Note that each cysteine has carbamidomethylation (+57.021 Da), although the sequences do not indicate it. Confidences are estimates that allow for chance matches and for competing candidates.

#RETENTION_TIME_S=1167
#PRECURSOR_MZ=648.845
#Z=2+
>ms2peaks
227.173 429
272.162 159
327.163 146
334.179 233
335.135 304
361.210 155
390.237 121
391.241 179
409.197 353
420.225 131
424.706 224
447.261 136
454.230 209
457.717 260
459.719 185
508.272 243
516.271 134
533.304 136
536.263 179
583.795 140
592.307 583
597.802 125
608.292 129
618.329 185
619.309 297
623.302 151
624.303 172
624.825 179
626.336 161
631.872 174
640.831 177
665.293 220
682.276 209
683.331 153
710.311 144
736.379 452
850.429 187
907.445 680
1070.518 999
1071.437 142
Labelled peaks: 361.21 y3+ | 508.27 y4+ | 623.30 y5+ | 736.38 y6+ | 850.43 y7+ | 907.45 y8+ | 454.23 y8++ | 1070.52 y9+ | 592.31 y10++ | 227.17 b2+ | 390.24 b3+ | 447.26 b4+ | 583.80 y10-NH3++ | 335.14 int. YGN
Proposed peptide: LLYGNIDFVDK
Chance of being right: 0.99
Theoretical neutral mass: 1295.6762 Da
Matched intensity: 50%
Backbone bonds with an ion: 8 of 10
Protein: Autophagy-related protein 39 (ATG39, Q06159)
Organism: Saccharomyces cerevisiae
Measured neutral mass: 1295.675 Da
Order not fixed by the main ion series: V9-K11

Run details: Species of origin: Saccharomyces cerevisiae. Sample conditions: strain: BY4741; material: isolated vacuoles; genotype: wild type; time: stationary phase. Digestion of the proteins employed trypsin.